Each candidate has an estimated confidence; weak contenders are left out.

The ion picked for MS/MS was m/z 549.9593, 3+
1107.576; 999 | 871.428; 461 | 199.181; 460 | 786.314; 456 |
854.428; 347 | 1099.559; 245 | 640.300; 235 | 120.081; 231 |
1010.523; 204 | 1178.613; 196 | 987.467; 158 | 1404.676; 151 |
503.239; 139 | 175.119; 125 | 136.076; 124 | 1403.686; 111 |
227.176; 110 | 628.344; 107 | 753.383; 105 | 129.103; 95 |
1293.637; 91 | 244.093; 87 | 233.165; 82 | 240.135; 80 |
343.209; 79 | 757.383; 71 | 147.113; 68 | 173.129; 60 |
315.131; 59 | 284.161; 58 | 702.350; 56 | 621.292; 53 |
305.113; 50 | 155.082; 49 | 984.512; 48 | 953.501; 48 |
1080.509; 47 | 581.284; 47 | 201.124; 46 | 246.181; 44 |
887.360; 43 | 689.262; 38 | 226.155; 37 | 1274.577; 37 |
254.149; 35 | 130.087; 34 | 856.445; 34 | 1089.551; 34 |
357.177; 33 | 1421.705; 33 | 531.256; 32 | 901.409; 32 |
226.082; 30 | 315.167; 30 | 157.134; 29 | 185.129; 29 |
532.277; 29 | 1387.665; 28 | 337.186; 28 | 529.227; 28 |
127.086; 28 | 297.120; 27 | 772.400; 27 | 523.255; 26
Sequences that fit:
1) LLQDAPGVTLHC[+57.0215]PAR	0.99
Molecular formula: C71H118N22O21S; Theoretical neutral mass: 1646.8563 Da; Matched intensity: 55%; Cleavages seen: 12 of 14; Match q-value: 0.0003; Neutral mass: 1646.856 Da; Order taken from the database: P13-A14
Fragment assignments: 127.086 is int(PG-CO); 155.082 is int(PG); 173.129 is int(VT-CO); 175.119 is y1+; 199.181 is a2+; 201.124 is int(VT); 227.176 is b2+; 244.093 is int(QD); 254.149 is int(PGV); 315.131 is int(QDA); 343.209 is y3+; 357.177 is int(LQD); 503.239 is y4+; 640.300 is y5+; 702.350 is y13-H2O++; 753.383 is y6+; 854.428 is y7+; 953.501 is y8+; 1010.523 is y9+; 1107.576 is y10+; 1178.613 is y11+; 1293.637 is y12+; 1403.686 is y13-H2O+; 1404.676 is y13-NH3+; 1421.705 is y13+

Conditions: This sample is of Enterobacter cloacae origin. Recorded for this sample: strain: ATCC 23355; material: cell lysate; extract: streptavidin enrichment of click-labelled proteins. Digested with trypsin. Analysis was carried out on Q Exactive Plus. Where isotope peaks gave a fragment's charge, it was converted to its singly charged m/z.